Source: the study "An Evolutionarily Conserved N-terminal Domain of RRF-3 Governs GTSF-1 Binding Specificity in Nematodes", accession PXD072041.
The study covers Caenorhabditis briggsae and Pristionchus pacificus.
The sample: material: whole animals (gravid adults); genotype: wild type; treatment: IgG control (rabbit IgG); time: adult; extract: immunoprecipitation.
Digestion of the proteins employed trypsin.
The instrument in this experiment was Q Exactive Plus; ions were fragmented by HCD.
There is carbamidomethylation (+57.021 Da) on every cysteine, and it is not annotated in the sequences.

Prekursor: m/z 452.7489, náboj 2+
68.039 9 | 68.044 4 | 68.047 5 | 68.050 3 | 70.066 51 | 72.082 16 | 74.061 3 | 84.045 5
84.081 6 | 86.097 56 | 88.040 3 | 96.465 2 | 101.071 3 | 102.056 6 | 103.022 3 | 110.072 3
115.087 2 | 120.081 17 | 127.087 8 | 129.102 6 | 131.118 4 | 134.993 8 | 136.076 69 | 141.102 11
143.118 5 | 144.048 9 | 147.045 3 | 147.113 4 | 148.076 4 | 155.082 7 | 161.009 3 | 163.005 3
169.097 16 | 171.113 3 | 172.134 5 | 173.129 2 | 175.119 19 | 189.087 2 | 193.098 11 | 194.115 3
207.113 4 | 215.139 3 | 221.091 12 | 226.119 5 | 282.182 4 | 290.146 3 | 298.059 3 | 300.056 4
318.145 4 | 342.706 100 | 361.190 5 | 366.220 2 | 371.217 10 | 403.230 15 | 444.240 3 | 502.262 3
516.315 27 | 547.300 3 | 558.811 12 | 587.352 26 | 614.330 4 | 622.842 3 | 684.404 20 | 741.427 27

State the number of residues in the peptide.
Residue count: 8.

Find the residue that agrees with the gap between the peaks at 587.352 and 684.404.
The separation is 97.052, consistent with proline (P) at residue mass 97.053.

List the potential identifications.
1) YGPALLDR [99%]

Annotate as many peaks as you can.
- y1 +R, 175.119
- y2 +D, 290.146
- y3 +L, 403.230
- y4 +L, 516.315
- y5 +A, 587.352
- y6 +P, 684.404
- y6(2+), 342.706
- y7 +G, 741.427
- y7(2+), 371.217
- b2 +YG, 221.091
- b3 +P, 318.145
- b5 +AL, 502.262
- a2, 193.098
- int. GP-CO, 127.087
- int. PA-CO, 141.102
- int. GP, 155.082
- int. PA, 169.097
- int. GPA, 226.119
- int. PAL, 282.182
- imm. P, 70.066
- imm. L/I, 86.097
- imm. D, 88.040
- imm. Y, 136.076